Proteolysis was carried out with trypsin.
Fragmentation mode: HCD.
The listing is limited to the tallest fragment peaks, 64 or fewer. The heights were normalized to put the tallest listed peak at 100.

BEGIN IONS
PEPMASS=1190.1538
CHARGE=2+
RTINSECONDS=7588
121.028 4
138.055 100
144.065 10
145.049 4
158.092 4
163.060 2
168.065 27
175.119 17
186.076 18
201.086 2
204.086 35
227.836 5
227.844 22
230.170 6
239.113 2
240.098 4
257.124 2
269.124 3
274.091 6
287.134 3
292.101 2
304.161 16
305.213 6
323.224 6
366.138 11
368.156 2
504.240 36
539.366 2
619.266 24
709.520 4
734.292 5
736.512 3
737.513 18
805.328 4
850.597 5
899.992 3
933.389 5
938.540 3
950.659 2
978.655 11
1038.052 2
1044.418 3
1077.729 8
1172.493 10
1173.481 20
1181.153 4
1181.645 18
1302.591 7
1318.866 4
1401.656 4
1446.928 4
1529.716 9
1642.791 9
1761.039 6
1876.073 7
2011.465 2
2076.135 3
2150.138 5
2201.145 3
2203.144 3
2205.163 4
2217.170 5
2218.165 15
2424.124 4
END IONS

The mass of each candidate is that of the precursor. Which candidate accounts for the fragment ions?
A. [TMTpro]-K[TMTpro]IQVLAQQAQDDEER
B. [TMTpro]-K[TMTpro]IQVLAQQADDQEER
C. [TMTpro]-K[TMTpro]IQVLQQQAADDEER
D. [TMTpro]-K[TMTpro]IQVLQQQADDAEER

Candidate D: [TMTpro]-K[TMTpro]IQVLQQQADDAEER. Matching b and y ions: 12 for A, 12 for B, 17 for C and 21 for D.

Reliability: almost certain, 99%
Annotated peaks: 175.119 = y1 +R; 304.161 = y2 +E; 504.240 = y4 +AE; 619.266 = y5 +D; 734.292 = y6 +D; 805.328 = y7 +A; 933.389 = y8 +Q; 1302.591 = y11 +LQQ; 1401.656 = y12 +V; 1529.716 = y13 +Q; 1642.791 = y14 +I; 737.513 = b1 +[TMTpro]-K[TMTpro]; 850.597 = b2 +I; 978.655 = b3 +Q; 1077.729 = b4 +V; 1318.866 = b6 +LQ; 1446.928 = b7 +Q; 1761.039 = b10 +QAD; 1876.073 = b11 +D; 938.540 = b11++; 2076.135 = b13 +AE; 158.092 = y1-NH3; 287.134 = y2-NH3; 1044.418 = y9-NH3; 709.520 = a1; 950.659 = a3; 1181.153 = parent-H2O++; 1181.645 = parent-NH3++; 201.086 = int AE; 257.124 = int QQ; 305.213 = tag ion